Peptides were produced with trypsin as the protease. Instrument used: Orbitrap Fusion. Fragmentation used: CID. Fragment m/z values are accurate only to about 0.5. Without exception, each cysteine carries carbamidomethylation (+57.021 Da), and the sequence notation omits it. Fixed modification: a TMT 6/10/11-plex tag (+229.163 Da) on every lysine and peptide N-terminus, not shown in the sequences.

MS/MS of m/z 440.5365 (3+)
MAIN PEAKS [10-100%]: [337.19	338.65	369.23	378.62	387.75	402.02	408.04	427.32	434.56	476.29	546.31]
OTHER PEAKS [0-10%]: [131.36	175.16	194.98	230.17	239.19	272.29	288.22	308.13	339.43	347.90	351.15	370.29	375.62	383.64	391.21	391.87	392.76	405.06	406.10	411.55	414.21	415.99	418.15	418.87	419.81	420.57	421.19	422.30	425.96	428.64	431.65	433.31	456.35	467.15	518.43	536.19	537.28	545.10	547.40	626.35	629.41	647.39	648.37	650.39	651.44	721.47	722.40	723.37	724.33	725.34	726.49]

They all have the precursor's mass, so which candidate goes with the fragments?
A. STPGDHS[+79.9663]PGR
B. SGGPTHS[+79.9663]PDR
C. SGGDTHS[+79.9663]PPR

C

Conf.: 99%
Annotation: 175.16 y(1)+; 369.23 y(3)+; 536.19 y(4)+; 337.19 y(5)++; 387.75 y(6)++; 546.31 b(4)+; 647.39 b(5)+; 392.76 b(6)++; 476.29 b(7)++; 338.65 y(6)-H3PO4++; 378.62 y(6)-H2O++; 414.21 b(3)-NH3+; 427.32 b(7)-H3PO4++; 408.04 p-H3PO4+++; 434.56 p-H2O+++; 370.29 y(3)+ isotope; 537.28 y(4)+ isotope; 547.40 b(4)+ isotope; 648.37 b(5)+ isotope